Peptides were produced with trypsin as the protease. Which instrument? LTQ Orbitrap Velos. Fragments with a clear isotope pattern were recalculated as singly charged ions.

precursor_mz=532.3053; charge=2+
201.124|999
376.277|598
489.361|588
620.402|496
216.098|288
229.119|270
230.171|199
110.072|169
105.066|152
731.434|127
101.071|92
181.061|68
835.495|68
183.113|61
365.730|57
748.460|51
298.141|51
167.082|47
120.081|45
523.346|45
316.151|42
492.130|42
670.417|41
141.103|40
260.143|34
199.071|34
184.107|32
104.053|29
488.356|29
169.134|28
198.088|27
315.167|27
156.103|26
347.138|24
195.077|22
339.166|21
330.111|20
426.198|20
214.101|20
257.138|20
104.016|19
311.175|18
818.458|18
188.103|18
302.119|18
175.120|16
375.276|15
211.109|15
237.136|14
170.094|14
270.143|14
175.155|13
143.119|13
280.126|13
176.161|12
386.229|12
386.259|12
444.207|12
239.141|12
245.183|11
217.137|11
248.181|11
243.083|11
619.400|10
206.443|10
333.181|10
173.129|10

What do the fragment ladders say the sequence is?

Charge 2+ and m/z 532.3053 put the neutral mass of the precursor at 1062.596 Da.

The y-ion series, read from the C-terminus, with a start of 19.018 (water plus a proton):
y1 376.277: +357.259 = K(+229.16)
y2 489.361: +113.084 = L/I
y3 620.402: +131.041 = M
y4 748.460: +128.058 = Q
y5 835.495: +87.035 = S
What remains between the final y ion and the whole peptide (MH+)? 228.11 = maybe D + L/I, or E + V, or M + P; order not shown

Start at 1.007 (a proton) and follow the b series from the N-terminus:
b2 229.119: +228.112 = maybe D + L/I, or E + V, or M + P; order not shown
b3 316.151: +87.032 = S
b4 444.207: +128.056 = Q
MH+ - H2O - last b ion: 601.39 = a gap (residues unknown)

Combined: [228.112 Da]SQMLK[TMT6plex]. These steps give only the mass of each gap. L is written for L/I.

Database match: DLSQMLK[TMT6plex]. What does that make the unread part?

The gap of 228.112 is DL, calculated 228.111.
Total: 1062.595 Da calculated, 1062.596 Da from the precursor.

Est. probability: 98%
Peak identities: 201.124 -> a2; 376.277 -> y1; 489.361 -> y2; 620.402 -> y3; 216.098 -> int SQ; 229.119 -> b2; 230.171 -> intact tag; 731.434 -> y4-NH3; 101.071 -> imm Q; 835.495 -> y5; 748.460 -> y4; 298.141 -> b3-H2O; 316.151 -> b3; 104.053 -> imm M; 198.088 -> int SQ-H2O; 347.138 -> int SQM; 426.198 -> b4-H2O; 188.103 -> int SQ-CO; 211.109 -> b2-H2O; 444.207 -> b4